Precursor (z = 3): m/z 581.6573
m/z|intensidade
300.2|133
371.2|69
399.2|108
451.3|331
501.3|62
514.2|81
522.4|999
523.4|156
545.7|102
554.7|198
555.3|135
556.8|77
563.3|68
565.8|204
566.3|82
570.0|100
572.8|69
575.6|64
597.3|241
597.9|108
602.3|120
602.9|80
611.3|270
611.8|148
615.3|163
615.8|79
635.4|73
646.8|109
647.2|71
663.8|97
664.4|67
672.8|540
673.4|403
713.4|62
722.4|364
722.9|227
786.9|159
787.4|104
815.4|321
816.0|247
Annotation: {"y1": 451.3, "y2": 522.4, "y3": 635.4, "y6++": 501.3, "y7++": 565.8, "y8++": 615.3, "y9++": 672.8, "y10++": 722.4, "y11++": 786.9, "y12++": 815.4, "b3": 300.2, "b4": 399.2, "b5": 514.2, "b10++": 554.7, "b11++": 611.3, "b12++": 646.8, "y10-H2O++": 713.4, "b10-H2O++": 545.7, "b11-H2O++": 602.3, "a4": 371.2, "y2 isotope": 523.4}
ID: IGEVDVEQHTLAK[+304.2071]
Conf.: very high
Modified residues: a TMTpro tag on K13 | Chemical formula: C70[13C]7H128N18[15N]2O25 | Theoretical neutral mass: 1741.9535 Da | Explained intensity: 65% | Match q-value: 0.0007 | Species: Homo sapiens | Neutral mass: 1741.950 Da

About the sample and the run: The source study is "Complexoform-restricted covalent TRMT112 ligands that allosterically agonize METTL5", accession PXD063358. Taxonomy: Homo sapiens. The sample: strain: Ramos; material: cells; extract: streptavidin enrichment of probe-labelled proteins (protein-directed ABPP); method: TMT multiplex, MS3, Orbitrap; multiplexed conditions: DMSO or competitors FWG-1A, FWG-1B, FWG-2A, FWG-2B (50 µM, 3 h) followed by alkyne probes FWG-3A, FWG-3B, FWG-4A, FWG-4B (10 µM, 1 h); fraction: 04. The proteins were cleaved with trypsin. Ions fragmented via CID. The fragment scans are low resolution (about ±0.5 m/z).